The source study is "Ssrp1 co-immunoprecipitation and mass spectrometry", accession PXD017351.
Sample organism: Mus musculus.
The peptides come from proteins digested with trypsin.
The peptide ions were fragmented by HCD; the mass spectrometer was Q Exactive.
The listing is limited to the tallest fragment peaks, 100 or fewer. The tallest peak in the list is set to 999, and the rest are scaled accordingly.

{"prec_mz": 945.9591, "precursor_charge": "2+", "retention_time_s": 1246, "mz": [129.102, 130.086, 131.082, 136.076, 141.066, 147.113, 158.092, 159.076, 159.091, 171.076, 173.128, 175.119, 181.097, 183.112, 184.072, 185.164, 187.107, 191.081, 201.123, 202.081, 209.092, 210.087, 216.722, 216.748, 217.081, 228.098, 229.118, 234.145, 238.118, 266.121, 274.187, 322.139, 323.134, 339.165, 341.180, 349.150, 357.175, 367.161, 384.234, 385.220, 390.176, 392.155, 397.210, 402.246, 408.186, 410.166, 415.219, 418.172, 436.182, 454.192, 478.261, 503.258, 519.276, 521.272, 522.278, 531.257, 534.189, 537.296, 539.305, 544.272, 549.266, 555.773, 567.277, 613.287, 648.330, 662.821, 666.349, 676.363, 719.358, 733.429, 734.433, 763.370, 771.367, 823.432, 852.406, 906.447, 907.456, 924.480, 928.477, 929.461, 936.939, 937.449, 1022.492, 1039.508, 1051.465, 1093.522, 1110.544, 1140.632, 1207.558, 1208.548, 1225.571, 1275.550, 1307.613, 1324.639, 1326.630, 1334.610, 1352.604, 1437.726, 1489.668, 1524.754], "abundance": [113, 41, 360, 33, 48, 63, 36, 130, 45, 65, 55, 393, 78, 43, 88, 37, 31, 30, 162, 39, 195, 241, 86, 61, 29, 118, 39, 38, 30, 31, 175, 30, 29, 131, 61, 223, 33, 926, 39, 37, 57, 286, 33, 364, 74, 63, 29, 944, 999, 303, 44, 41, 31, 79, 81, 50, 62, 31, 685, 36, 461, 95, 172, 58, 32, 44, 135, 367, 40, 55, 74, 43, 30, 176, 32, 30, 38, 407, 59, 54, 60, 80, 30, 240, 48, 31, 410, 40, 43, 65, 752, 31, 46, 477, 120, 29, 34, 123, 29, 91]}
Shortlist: {"[-17.0265]-QPGTSLVDADTFHHQVR": "confident, 99%"}
Theoretical neutral mass: 1889.9020 Da | Precursor error: +0.9 ppm | Explained intensity: 73% | Cleavages seen: 14 of 16 | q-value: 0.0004 | Protein: Emerin (Emd, O08579) | Residues the ladder does not order: Q1-P2, G3-T4
What each peak is:
y1 175.119
y2 274.187
y3 402.246
y4 539.305
y5 676.363
y6 823.432
y7 924.480
y8 1039.508
y9 1110.544
y9^2 555.773
y10 1225.571
y10^2 613.287
y11 1324.639
y11^2 662.821
y12 1437.726
y12^2 719.358
y13 1524.754
b2 209.092
b4 367.161
b5 454.192
b6 567.277
b7 666.349
b9 852.406
b13 1352.604
b14 1489.668
y1-NH3 158.092
y3-H2O 384.234
y3-NH3 385.220
y4-NH3 522.278
y7-NH3 907.456
y9-NH3 1093.522
y10-H2O 1207.558
y10-NH3 1208.548
y11-NH3 1307.613
b2-H2O 191.081
b4-H2O 349.150
b5-H2O 436.182
b6-H2O 549.266
b7-H2O 648.330
b11-NH3 1051.465
b13-H2O 1334.610
a2 181.097
a3 238.118
a4 339.165
prec-NH3^2 937.449
GT-CO internal 131.082
GT-H2O internal 141.066
GT internal 159.076
SL-CO internal 173.128
SL-H2O internal 183.112
SL internal 201.123
DT internal 217.081
SLVD internal 415.219